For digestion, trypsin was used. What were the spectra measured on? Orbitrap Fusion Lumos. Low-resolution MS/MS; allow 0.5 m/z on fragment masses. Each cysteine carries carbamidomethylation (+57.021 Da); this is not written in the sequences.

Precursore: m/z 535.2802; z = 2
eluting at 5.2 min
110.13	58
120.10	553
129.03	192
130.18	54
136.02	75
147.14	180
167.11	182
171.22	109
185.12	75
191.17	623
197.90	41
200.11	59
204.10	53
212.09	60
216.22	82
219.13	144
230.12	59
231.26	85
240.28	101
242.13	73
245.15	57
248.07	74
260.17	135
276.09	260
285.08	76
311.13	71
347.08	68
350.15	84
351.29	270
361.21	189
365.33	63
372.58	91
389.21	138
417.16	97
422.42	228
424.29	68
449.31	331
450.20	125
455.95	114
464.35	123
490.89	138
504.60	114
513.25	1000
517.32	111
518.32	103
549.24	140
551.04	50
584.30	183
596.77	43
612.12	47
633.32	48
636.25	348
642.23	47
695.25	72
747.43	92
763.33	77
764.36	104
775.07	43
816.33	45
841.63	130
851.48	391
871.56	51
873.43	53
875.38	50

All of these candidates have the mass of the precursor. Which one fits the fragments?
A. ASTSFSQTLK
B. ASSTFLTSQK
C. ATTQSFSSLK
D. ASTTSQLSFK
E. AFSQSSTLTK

E
Matches among the b and y ions: 5 for A, 3 for B, 5 for C, 4 for D and 8 for E.

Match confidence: 0.99
Peak labels:
a2 191.17
imm F 120.10
y8 851.48
y6 636.25
y1-H2O 129.03
y3 361.21
y1 147.14
b2 219.13
y5 549.24
y9-H2O(2+) 490.89
y7 764.36
b4-NH3 417.16
y2 248.07
y2-H2O 230.12